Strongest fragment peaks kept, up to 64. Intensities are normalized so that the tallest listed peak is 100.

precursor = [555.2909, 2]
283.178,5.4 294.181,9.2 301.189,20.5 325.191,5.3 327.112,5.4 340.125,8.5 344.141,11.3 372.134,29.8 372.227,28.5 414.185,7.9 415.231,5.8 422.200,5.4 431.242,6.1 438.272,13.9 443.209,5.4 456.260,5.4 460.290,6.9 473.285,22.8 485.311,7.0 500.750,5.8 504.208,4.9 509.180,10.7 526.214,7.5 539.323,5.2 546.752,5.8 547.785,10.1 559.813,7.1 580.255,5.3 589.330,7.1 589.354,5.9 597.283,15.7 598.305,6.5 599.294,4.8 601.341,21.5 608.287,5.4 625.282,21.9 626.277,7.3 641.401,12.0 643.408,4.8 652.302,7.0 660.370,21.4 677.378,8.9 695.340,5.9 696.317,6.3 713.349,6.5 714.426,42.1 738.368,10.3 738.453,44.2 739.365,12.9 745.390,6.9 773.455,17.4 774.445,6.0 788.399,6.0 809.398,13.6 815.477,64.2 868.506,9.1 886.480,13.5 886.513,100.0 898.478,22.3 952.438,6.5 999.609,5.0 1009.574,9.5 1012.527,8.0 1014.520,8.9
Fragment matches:
301.19	y3 +PGK
372.23	y4 +A
485.31	y5 +I
641.40	y7 +GV
738.45	y8 +P
898.48	y9 +C(+57.02)
1012.53	y10 +N
372.13	b3 +PNC(+57.02)
526.21	b5 +PG
625.28	b6 +V
738.37	b7 +I
809.40	b8 +A
283.18	y3-H2O
509.18	b5-NH3
344.14	a3
597.28	a6
414.19	internal C(+57.02)PGV
438.27	internal PGVIA
Sequence: PNC(+57.02)PGVIAPGK
Posterior probability: 99%
PTMs: carbamidomethylation on C3; Formula: C48H80N14O14S; Calculated mass: 1108.5699 Da; Precursor error: -2.4 ppm; Cleavages seen: 8 of 10; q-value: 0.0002; Order not fixed by the main ion series: P9-K11

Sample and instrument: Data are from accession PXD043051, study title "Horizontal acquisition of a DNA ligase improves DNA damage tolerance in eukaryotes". The origin of the sample is Adineta vaga. The sample: material: whole animal soluble protein extract. Proteins were subjected to digestion with trypsin. Spectrometer: timsTOF Pro.